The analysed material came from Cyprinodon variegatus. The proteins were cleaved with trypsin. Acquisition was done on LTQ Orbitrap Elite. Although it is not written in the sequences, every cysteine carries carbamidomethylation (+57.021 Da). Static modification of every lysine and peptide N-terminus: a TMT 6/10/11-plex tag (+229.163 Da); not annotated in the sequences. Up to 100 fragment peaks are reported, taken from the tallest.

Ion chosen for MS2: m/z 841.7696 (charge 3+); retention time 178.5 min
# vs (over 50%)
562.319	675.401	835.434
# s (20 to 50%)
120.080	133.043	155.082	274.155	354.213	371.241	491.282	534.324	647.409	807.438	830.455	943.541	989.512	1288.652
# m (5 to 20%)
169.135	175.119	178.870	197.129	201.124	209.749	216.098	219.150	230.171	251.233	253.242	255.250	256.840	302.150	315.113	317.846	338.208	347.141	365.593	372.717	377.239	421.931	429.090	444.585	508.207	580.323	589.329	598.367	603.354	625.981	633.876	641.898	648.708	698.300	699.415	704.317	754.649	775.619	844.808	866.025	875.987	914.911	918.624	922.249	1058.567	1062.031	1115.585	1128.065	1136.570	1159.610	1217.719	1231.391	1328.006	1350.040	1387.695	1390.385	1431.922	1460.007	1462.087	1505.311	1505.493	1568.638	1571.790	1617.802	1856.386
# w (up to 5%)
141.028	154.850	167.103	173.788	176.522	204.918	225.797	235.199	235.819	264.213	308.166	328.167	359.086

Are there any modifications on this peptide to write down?
The answer is no.

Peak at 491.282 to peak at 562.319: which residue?
The residue matching the gap of 71.037 is alanine (A), residue mass 71.037.

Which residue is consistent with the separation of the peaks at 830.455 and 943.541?
Subtraction gives 113.086, which matches the residue mass of leucine or isoleucine (L/I) (113.084).

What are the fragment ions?
y1 at 175.119 | y3 at 371.241 | y5 at 598.367 | y6 at 699.415 | y7 at 830.455 | y8 at 943.541 | y9 at 1058.567 | y10 at 1159.610 | y11 at 1288.652 | b1 at 377.239 | b2 at 491.282 | b3 at 562.319 | b4 at 675.401 | b5 at 835.434 | b7 at 989.512 | b8 at 1136.570 | y3-NH3 at 354.213 | a3 at 534.324 | a4 at 647.409 | a5 at 807.438 | int. PG at 155.082 | int. PV-CO at 169.135 | int. PV at 197.129 | int. TN at 216.098 | int. PGF at 302.150 | int. CPG at 315.113 | int. MTN at 347.141 | imm(F) at 120.080 | imm(C(cam)) at 133.043 | whole tag at 230.171

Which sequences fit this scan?
FNAICPGFVETDLMTNIPVR
Chance of being right: 99%

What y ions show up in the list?
y1, y3, y5, y6, y7, y8, y9, y10 and y11.

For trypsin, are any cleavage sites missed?
None present.